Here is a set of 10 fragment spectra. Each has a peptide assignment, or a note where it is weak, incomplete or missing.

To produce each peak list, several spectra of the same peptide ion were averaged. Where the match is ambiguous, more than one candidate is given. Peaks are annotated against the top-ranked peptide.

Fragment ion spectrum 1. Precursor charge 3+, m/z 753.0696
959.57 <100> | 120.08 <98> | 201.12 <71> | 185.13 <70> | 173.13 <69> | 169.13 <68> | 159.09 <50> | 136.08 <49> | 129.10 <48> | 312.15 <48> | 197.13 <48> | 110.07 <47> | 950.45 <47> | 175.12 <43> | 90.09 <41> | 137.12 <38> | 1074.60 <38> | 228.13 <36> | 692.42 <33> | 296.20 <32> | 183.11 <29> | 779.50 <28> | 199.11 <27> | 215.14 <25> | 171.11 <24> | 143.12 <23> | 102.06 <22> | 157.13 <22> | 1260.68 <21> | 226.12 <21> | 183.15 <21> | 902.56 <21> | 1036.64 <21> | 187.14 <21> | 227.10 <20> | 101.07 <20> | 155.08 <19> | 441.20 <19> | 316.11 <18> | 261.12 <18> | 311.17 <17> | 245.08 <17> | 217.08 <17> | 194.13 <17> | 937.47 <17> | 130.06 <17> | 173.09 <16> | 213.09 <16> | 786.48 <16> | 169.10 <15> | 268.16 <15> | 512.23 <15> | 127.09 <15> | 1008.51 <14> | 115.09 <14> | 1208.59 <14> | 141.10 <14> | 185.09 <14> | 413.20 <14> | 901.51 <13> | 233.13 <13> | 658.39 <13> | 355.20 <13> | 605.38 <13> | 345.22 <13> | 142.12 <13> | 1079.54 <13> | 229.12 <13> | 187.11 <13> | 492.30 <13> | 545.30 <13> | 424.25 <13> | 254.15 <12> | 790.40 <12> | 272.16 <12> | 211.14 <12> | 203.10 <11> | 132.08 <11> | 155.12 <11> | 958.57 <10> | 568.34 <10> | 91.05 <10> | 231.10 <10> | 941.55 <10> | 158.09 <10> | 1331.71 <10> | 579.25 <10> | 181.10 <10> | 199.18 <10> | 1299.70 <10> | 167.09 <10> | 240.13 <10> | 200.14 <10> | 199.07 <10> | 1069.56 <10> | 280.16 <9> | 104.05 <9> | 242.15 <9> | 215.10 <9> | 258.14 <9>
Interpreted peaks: 185.13 is y1, 492.30 is y4, 605.38 is y5, 692.42 is y6, 902.56 is y8, 959.57 is y9, 1074.60 is y10, 1260.68 is y11, 1331.71 is y12, 201.12 is b2, 941.55 is y9-H2O, 183.11 is b2-H2O, 296.20 is b3-H2O, 173.13 is a2, 254.15 is internal SLA-H2O, 268.16 is internal GPL, 272.16 is internal SLA, 312.15 is internal PVD, 316.11 is internal DEA, 355.20 is internal GPLS, 413.20 is internal TPVD, 441.20 is internal PVDE, 512.23 is internal PVDEA, 102.06 is Imm-E, 159.09 is Imm-W
Sequences that fit:
  LSLATPVDEAWDGPLSLNGK[Label:13C(6)15N(2)]R[Label:13C(6)15N(4)], very high
Calculated mass: 2256.1869 Da | Intensity explained: 34%

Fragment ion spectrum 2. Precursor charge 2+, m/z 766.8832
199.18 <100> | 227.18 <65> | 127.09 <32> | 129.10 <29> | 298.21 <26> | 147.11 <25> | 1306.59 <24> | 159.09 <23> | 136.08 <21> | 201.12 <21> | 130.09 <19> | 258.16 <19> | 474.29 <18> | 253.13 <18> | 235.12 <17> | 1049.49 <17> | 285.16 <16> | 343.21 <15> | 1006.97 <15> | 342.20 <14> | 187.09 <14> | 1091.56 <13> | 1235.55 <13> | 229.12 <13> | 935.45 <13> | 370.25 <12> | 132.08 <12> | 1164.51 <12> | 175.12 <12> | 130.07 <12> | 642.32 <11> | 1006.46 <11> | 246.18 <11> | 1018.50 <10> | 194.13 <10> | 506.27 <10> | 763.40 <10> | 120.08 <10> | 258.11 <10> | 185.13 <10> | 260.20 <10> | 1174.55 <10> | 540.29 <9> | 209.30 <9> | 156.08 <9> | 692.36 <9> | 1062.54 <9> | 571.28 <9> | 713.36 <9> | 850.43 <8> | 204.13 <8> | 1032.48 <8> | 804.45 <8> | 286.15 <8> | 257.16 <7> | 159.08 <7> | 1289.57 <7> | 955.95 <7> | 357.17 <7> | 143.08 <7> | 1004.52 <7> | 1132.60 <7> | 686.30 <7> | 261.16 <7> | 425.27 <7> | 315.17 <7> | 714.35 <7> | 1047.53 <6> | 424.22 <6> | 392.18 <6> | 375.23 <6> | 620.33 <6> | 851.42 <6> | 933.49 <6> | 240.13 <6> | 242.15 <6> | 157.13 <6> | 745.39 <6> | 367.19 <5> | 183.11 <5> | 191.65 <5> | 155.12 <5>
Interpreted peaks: 147.11 is y1, 246.18 is y2, 375.23 is y3, 692.36 is y5, 763.40 is y6, 935.45 is y8, 1049.49 is y9, 1164.51 is y10, 1235.55 is y11, 1306.59 is y12, 227.18 is b2, 298.21 is b3, 129.10 is y1-H2O, 130.09 is y1-NH3, 745.39 is y6-H2O, 1032.48 is y9-NH3, 1289.57 is y12-NH3, 199.18 is a2, 258.11 is internal AAD, 159.09 is Imm-W
Sequences that fit:
  IIAADNGDAWV[Dioxidation]EVK, very high
Calculated mass: 1531.7518 Da | Intensity explained: 41%

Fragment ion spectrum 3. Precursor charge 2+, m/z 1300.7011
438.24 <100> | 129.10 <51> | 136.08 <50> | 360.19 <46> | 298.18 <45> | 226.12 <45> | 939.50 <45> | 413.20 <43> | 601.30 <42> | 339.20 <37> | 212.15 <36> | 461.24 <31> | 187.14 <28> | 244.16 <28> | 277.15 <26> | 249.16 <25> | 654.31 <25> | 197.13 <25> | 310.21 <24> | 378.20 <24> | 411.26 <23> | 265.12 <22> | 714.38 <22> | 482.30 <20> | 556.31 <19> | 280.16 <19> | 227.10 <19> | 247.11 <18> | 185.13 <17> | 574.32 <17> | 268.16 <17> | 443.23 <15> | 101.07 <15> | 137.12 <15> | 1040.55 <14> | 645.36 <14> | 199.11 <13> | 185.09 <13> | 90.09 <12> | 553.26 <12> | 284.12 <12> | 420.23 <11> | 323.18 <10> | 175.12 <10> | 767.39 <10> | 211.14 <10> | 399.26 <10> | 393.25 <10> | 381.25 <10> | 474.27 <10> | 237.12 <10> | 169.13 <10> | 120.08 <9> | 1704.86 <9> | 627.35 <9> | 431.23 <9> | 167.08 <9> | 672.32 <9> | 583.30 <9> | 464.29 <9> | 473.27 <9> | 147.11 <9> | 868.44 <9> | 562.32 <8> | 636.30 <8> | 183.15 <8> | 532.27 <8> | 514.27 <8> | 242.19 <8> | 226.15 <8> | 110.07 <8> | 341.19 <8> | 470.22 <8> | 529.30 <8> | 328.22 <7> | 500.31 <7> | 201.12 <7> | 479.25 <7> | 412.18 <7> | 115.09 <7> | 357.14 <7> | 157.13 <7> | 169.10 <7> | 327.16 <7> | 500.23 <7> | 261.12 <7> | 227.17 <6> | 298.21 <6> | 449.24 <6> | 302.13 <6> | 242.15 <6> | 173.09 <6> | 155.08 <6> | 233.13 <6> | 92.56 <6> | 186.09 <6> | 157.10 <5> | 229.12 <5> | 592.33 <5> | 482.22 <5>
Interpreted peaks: 212.15 is y2, 341.19 is y3, 438.24 is y4, 601.30 is y5, 939.50 is y8, 1040.55 is y9, 277.15 is b2, 378.20 is b3, 592.33 is b5, 137.12 is y1-H2O, 323.18 is y3-H2O, 420.23 is y4-H2O, 583.30 is y5-H2O, 360.19 is b3-H2O, 473.27 is b4-H2O, 574.32 is b5-H2O, 249.16 is a2, 280.16 is internal PSL-H2O, 284.12 is internal PEG, 298.18 is internal PSL, 310.21 is internal LTL-H2O, 327.16 is internal TPQ, 328.22 is internal LTL, 339.20 is internal PQI, 399.26 is internal LTLA, 413.20 is internal PSLD, 479.25 is internal YTLT, 500.23 is internal PSLDS, 101.07 is Imm-Q, 136.08 is Imm-Y
Sequences that fit:
  IYTLTLAPSLDSATITPQIYPEGK[Label:13C(6)15N(2)], high
Calculated mass: 2599.3876 Da | Intensity explained: 46%

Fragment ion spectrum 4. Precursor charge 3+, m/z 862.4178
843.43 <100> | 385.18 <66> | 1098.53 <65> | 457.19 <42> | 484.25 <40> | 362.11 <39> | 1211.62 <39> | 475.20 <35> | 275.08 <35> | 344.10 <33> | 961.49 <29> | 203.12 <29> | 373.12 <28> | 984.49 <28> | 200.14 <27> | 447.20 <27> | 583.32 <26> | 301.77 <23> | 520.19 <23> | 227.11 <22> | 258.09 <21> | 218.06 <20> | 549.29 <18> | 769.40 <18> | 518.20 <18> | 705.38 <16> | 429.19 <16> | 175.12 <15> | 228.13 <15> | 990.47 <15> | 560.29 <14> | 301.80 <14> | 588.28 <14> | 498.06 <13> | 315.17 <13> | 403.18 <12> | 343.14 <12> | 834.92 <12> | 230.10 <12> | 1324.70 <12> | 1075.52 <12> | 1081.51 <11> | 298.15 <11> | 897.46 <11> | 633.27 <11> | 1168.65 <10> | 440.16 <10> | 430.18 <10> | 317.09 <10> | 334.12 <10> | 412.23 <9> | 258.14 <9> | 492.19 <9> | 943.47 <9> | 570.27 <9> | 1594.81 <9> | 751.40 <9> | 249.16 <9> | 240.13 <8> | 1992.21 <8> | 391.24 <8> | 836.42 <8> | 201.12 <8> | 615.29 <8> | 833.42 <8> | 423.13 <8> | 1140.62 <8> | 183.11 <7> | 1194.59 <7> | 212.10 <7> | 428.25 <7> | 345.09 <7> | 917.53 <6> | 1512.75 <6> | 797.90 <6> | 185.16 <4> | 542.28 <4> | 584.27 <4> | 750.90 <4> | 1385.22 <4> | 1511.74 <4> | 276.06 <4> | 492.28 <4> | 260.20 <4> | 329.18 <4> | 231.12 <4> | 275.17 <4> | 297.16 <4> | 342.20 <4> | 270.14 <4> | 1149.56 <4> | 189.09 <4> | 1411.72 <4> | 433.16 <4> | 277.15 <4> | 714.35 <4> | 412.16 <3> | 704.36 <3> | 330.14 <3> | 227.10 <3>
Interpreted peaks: 275.17 is y2, 412.23 is y3, 549.29 is y4, 961.49 is y8, 1075.52 is y9, 1594.81 is y14, 797.90 is y14^2, 833.42 is y15^2, 1149.56 is y20^2, 385.18 is b3, 258.14 is y2-NH3, 943.47 is y8-H2O
Sequences that fit:
  [Carbamidomethyl]-MVPC[Carbamidomethyl]DFIAPAITHNPLSDHHQK, low
  M[Carbamidomethyl]VPC[Carbamidomethyl]DFIAPAITHNPLSDHHQK, very low
  MVPC[Carbamidomethyl]D[Carbamidomethyl]FIAPAITHNPLSDHHQK, very low
Positional isomers that this scan does not fully resolve.

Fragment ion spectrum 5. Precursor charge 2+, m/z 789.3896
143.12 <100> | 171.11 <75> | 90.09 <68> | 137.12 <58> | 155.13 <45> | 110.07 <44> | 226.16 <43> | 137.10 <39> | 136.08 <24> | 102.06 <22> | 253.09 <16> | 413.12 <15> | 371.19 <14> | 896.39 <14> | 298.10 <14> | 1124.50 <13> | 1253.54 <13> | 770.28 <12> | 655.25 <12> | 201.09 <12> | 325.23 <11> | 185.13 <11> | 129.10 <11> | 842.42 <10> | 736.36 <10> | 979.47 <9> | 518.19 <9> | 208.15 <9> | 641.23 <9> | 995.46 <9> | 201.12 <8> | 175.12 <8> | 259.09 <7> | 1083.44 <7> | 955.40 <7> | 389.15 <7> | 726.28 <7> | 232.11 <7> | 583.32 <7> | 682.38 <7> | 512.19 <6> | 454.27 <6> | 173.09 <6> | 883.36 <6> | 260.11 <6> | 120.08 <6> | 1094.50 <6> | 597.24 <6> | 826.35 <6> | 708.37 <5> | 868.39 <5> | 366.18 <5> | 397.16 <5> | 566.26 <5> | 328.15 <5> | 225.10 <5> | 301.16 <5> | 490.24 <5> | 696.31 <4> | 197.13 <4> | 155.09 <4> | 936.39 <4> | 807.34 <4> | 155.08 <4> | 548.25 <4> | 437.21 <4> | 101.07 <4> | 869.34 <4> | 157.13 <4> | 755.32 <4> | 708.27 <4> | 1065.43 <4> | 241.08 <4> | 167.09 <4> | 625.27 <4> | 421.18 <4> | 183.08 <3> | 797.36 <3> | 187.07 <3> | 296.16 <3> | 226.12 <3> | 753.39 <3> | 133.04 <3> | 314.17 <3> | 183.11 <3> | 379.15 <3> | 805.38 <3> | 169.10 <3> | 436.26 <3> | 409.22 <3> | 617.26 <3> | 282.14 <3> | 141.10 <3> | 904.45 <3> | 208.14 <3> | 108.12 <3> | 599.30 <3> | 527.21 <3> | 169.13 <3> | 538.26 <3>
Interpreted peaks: 155.13 is y1, 226.16 is y2, 325.23 is y3, 454.27 is y4, 583.32 is y5, 682.38 is y6, 842.42 is y7, 979.47 is y8, 490.24 is y8^2, 1094.50 is y9, 171.11 is b2, 371.19 is b4, 599.30 is b6, 736.36 is b7, 896.39 is b8, 995.46 is b9, 1124.50 is b10, 1253.54 is b11, 137.12 is y1-H2O, 208.15 is y2-H2O, 436.26 is y4-H2O, 282.14 is b3-H2O, 143.12 is a2, 708.37 is a7, 868.39 is a8, 157.13 is internal AL-CO, 173.09 is internal EA-CO, 183.08 is internal EA-H2O, 185.13 is internal AL, 201.09 is internal EA, 225.10 is internal DH-CO, 232.11 is internal C[Carbamidomethyl]V-CO, 241.08 is internal EE-H2O, 253.09 is internal DH, 259.09 is internal EE, 260.11 is internal C[Carbamidomethyl]V, 296.16 is internal EAL-H2O, 298.10 is internal HC[Carbamidomethyl], 314.17 is internal EAL, 366.18 is internal LDH, 389.15 is internal C[Carbamidomethyl]VE, 397.16 is internal HC[Carbamidomethyl]V, 413.12 is internal DHC[Carbamidomethyl], 437.21 is internal ALDH, 512.19 is internal DHC[Carbamidomethyl]V, 518.19 is internal C[Carbamidomethyl]VEE, 102.06 is Imm-E, 110.07 is Imm-H, 133.04 is Imm-C(cam)
Sequences that fit:
  AVEALDHC[Carbamidomethyl]VEEVAK[Label:13C(6)15N(2)], very high
Calculated mass: 1576.7647 Da | Intensity explained: 66%

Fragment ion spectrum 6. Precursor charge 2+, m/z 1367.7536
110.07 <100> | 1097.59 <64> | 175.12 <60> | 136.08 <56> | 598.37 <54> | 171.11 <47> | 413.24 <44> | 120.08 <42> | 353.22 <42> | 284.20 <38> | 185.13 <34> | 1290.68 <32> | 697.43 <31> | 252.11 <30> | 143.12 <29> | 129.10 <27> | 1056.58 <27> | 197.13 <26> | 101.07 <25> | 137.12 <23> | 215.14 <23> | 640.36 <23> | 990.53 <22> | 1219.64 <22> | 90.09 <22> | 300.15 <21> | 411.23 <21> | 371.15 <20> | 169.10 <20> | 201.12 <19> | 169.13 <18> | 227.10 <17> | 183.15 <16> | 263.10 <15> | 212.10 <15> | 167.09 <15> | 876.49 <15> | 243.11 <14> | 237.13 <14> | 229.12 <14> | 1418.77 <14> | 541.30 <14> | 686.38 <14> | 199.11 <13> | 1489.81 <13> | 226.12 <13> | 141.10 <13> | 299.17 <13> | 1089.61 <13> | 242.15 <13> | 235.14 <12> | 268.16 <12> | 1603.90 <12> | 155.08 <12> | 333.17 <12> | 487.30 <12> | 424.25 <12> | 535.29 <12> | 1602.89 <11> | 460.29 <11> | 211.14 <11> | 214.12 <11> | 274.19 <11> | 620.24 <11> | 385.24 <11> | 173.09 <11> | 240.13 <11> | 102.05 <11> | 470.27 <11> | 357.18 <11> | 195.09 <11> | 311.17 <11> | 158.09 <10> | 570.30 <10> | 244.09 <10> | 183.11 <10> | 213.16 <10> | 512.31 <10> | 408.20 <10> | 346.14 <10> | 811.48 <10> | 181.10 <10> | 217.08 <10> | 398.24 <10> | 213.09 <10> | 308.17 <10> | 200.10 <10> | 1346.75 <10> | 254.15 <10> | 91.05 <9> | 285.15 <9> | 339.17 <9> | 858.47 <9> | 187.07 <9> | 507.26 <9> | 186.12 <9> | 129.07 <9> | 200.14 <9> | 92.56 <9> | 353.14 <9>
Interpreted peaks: 175.12 is y1, 274.19 is y2, 487.30 is y4, 697.43 is y6, 811.48 is y7, 1056.58 is y10, 1219.64 is y11, 1290.68 is y12, 171.11 is b2, 284.20 is b3, 413.24 is b4, 512.31 is b5, 640.36 is b7, 876.49 is b9, 990.53 is b10, 1089.61 is b11, 158.09 is y1-NH3, 143.12 is a2, 385.24 is a4, 300.15 is internal EVA, 357.18 is internal EVAG, 398.24 is internal NVLA, 408.20 is internal GVHN, 424.25 is internal PINV, 102.05 is Imm-E, 110.07 is Imm-H, 136.08 is Imm-Y
Sequences that fit:
  AVLEVAGVHNVLAK[Carbamyl]AYGSTNPINVVR, very high
Calculated mass: 2733.4926 Da | Intensity explained: 38%

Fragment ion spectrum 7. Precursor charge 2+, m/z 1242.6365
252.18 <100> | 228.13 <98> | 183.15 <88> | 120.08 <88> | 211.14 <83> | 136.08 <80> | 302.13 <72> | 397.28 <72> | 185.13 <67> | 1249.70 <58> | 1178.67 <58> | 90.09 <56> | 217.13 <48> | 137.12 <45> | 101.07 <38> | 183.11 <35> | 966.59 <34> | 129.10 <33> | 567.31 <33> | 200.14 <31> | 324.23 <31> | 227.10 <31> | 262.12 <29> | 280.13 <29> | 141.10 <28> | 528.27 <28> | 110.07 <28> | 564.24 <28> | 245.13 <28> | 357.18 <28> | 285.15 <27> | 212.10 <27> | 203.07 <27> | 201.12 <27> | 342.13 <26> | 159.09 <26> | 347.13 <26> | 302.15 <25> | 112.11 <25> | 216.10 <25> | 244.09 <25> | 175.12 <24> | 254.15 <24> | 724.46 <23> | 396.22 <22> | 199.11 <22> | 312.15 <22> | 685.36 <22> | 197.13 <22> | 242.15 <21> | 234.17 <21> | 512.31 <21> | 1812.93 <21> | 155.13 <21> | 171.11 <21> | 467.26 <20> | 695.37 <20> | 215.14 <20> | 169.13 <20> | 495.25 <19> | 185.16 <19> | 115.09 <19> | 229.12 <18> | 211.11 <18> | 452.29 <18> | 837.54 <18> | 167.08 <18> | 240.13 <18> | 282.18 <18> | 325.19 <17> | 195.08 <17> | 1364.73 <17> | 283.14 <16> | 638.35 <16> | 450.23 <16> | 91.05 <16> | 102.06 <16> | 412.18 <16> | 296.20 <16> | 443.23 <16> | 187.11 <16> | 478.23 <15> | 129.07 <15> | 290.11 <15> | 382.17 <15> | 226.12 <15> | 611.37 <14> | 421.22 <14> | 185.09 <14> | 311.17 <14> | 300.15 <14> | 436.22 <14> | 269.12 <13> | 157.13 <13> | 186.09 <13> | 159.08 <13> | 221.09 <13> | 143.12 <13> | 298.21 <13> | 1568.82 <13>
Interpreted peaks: 228.13 is b2, 159.08 is y1-NH3, 211.11 is b2-NH3, 495.25 is b5-H2O, 200.14 is a2, 102.06 is Imm-E, 120.08 is Imm-F
Sequences that fit:
  LNIGN[Deamidated]PAPFGFDAPDEILVDVIR[Deamidated], very low
  LN[Deamidated]IGNPAPFGFDAPDEILVDVIR[Deamidated], very low
  LN[Deamidated]IGN[Deamidated]PAPFGFDAPDEILVDVIR, very low
Positional isomers that this scan does not fully resolve.

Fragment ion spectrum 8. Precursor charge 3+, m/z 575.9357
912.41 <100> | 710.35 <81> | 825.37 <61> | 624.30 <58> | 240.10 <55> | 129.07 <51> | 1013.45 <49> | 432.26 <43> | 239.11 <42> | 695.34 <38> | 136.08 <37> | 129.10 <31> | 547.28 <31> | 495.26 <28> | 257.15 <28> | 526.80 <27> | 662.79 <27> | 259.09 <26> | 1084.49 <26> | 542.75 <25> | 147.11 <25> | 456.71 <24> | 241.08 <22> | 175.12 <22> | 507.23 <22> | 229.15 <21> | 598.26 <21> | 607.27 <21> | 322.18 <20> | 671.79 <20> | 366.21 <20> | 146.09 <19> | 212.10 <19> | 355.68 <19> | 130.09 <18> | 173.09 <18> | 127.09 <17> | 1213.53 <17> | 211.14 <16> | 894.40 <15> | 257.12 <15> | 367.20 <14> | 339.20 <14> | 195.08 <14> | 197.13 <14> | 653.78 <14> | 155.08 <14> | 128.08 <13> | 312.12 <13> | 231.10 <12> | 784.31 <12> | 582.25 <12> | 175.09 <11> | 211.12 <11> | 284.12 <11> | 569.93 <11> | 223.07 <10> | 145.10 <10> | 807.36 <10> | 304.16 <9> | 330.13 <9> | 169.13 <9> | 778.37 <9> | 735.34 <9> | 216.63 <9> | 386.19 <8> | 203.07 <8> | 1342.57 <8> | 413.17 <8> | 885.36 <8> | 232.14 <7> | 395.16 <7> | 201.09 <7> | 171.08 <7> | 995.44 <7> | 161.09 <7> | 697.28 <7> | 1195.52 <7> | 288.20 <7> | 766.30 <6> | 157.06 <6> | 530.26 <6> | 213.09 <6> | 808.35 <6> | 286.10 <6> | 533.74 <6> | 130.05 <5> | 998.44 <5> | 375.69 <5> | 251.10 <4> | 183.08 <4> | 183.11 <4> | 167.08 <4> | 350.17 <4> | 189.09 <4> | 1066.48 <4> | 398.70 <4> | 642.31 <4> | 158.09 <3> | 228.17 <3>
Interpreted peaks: 147.11 is y1, 432.26 is y3, 216.63 is y3^2, 547.28 is y4, 710.35 is y5, 355.68 is y5^2, 825.37 is y6, 912.41 is y7, 456.71 is y7^2, 1013.45 is y8, 507.23 is y8^2, 1084.49 is y9, 542.75 is y9^2, 1213.53 is y10, 607.27 is y10^2, 1342.57 is y11, 671.79 is y11^2, 735.34 is y12^2, 257.12 is b2, 642.31 is b5, 129.10 is y1-H2O, 130.09 is y1-NH3, 530.26 is y4-NH3, 807.36 is y6-H2O, 808.35 is y6-NH3, 894.40 is y7-H2O, 995.44 is y8-H2O, 1066.48 is y9-H2O, 533.74 is y9-H2O^2, 1195.52 is y10-H2O, 598.26 is y10-H2O^2, 662.79 is y11-H2O^2, 239.11 is b2-H2O, 240.10 is b2-NH3, 366.21 is b3-H2O, 367.20 is b3-NH3, 495.26 is b4-H2O, 624.30 is b5-H2O, 695.34 is b6-H2O, 998.44 is b9-H2O, 569.93 is precursor-H2O^3, 145.10 is internal AT-CO, 155.08 is internal AT-H2O, 161.09 is internal TS-CO, 171.08 is internal TS-H2O, 173.09 is internal AT, 183.08 is internal EA-H2O, 189.09 is internal TS, 201.09 is internal EA, 203.07 is internal SD, 229.15 is internal I[Methyl]E-CO, 231.10 is internal EE-CO, 241.08 is internal EE-H2O, 257.15 is internal I[Methyl]E, 259.09 is internal EE, 312.12 is internal EEA-H2O, 330.13 is internal EEA, 386.19 is internal I[Methyl]EE, 136.08 is Imm-Y
Sequences that fit:
  QQI[Methyl]EEATSDYDREK, very high
Calculated mass: 1724.7853 Da | Intensity explained: 74%

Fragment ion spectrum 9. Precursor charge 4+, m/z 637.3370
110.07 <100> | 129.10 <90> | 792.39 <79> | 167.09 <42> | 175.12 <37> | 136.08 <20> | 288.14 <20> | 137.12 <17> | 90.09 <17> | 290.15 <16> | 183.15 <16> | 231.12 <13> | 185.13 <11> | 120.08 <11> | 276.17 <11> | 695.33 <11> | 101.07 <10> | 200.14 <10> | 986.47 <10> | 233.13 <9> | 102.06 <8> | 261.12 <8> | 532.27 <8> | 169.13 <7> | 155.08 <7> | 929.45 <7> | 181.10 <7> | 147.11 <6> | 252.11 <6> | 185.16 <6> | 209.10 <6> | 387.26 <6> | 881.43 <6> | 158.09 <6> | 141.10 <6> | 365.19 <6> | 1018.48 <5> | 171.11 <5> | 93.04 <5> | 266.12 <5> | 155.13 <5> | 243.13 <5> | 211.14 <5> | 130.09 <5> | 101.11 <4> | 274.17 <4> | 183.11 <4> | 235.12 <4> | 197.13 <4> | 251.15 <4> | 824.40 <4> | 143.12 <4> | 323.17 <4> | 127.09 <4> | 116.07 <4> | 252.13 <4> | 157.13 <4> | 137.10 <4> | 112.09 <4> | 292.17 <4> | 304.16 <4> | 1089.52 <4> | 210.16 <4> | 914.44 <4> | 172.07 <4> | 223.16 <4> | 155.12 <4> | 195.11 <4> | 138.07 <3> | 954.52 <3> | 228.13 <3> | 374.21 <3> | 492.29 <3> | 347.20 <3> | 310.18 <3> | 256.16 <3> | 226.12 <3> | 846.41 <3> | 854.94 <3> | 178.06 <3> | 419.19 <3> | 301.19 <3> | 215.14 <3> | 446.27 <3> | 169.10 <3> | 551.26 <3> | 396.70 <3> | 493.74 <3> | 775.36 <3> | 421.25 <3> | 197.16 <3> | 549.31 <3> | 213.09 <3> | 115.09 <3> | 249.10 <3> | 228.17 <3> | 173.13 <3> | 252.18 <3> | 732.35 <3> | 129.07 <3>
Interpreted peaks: 175.12 is y1, 290.15 is y2, 419.19 is y3, 532.27 is y4, 695.33 is y5, 792.39 is y6, 396.70 is y6^2, 986.47 is y7, 493.74 is y7^2, 914.44 is y14^2, 228.17 is b2, 158.09 is y1-NH3, 775.36 is y6-NH3, 210.16 is b2-H2O, 211.14 is b2-NH3, 101.11 is a1, 266.12 is internal AHG, 374.21 is internal PYL, 421.25 is internal IGHL, 102.06 is Imm-E, 110.07 is Imm-H, 112.09 is Imm-R-NH3, 136.08 is Imm-Y
Sequences that fit:
  KVIGHLAHGNLEYKH[Carbamidomethyl]PYLEDR, moderate
  KVIGHLAHGNLEYK[Carbamidomethyl]HPYLEDR, very low
  KVIGHLAH[Carbamidomethyl]GNLEYKHPYLEDR, very low
Positional isomers that this scan does not fully resolve.

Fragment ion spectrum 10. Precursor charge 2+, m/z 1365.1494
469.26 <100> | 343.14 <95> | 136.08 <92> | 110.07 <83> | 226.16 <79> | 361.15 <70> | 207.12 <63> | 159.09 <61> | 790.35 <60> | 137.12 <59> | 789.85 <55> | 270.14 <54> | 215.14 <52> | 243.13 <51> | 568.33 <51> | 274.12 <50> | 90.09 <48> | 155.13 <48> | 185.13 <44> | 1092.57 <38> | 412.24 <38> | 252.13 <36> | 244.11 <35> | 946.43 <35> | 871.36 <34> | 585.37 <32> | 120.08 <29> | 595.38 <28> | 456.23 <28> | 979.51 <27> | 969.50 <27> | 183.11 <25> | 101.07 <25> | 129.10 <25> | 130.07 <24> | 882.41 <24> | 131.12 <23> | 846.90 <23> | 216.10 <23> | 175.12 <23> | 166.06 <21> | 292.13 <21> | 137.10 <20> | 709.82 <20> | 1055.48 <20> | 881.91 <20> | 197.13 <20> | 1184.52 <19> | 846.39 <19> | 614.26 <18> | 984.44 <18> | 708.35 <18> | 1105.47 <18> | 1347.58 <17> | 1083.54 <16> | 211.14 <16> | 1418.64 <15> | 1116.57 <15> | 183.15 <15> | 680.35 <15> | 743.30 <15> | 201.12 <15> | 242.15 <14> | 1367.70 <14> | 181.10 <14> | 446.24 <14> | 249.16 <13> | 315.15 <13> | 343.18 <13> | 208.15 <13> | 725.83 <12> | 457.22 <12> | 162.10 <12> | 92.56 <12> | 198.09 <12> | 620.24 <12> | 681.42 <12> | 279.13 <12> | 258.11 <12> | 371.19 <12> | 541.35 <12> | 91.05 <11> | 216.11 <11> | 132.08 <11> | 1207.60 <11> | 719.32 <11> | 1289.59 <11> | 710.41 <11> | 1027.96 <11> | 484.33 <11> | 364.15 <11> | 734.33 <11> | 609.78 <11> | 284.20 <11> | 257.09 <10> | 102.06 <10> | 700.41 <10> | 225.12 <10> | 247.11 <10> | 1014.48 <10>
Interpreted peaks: 274.12 is b2, 361.15 is b3, 708.35 is b6, 1055.48 is b9, 725.83 is b12^2, 790.35 is b13^2, 846.90 is b14^2, 882.41 is b15^2, 201.12 is y2-H2O, 343.14 is b3-H2O, 456.23 is b4-H2O, 680.35 is a6, 315.15 is internal GWA, 343.18 is internal VGW, 364.15 is internal AEY, 614.26 is internal PSYHE, 719.32 is internal PHPSYH, 743.30 is internal PSYHEE, 102.06 is Imm-E, 110.07 is Imm-H, 136.08 is Imm-Y, 159.09 is Imm-W
Sequences that fit:
  IC[Carbamidomethyl]SIPHPSYHEEQ[Deamidated]LAEYIVGWAK[Deamidated], high
Calculated mass: 2728.2843 Da | Intensity explained: 29%

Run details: Biological source: Escherichia coli. Dissociation method: HCD.